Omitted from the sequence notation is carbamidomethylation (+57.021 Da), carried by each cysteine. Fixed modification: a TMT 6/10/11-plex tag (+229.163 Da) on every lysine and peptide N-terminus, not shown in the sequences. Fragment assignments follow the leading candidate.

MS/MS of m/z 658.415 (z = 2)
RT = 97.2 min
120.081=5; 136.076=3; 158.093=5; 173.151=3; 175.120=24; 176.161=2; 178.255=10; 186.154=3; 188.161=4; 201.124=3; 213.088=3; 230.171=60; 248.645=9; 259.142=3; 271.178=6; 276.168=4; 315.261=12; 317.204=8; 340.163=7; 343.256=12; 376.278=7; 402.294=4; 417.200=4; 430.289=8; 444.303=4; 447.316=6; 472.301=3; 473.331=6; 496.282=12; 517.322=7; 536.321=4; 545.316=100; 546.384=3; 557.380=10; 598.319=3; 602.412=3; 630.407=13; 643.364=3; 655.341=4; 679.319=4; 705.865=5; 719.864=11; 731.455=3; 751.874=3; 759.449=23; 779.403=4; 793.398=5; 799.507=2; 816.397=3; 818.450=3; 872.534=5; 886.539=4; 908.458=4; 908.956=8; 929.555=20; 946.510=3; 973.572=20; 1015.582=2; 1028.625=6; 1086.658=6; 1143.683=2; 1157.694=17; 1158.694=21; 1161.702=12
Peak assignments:
- 230.171: whole tag
- 175.120: y_1
- 973.572: y_8
- 315.261: a_1
- 343.256: b_1
- 271.178: y_2-NH3
- 1028.625: b_7
- 158.093: y_1-NH3
Plausible peptides: {"IITETQILR": "very likely, 90%", "ITIETQILR": "long shot, 5%"}
PTMs: only the fixed ones; Monoisotopic mass: 1314.8074 Da; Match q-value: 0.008; Protein: Homoserine O-acetyltransferase (metAA, B8FWT4); Position in protein: 48-56; Taxon: Desulfitobacterium hafniense; Observed mass: 1314.815 Da

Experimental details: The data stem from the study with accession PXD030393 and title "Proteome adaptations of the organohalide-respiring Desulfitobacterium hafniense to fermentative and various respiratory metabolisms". Sample from Desulfitobacterium hafniense DCB-2. The sample: strain: DCB-2; material: cells; extract: OFF-Gel peptide fraction; fraction: 07. The peptides come from proteins digested with trypsin. For these measurements the instrument was Orbitrap Fusion Lumos and fragmentation was done by HCD.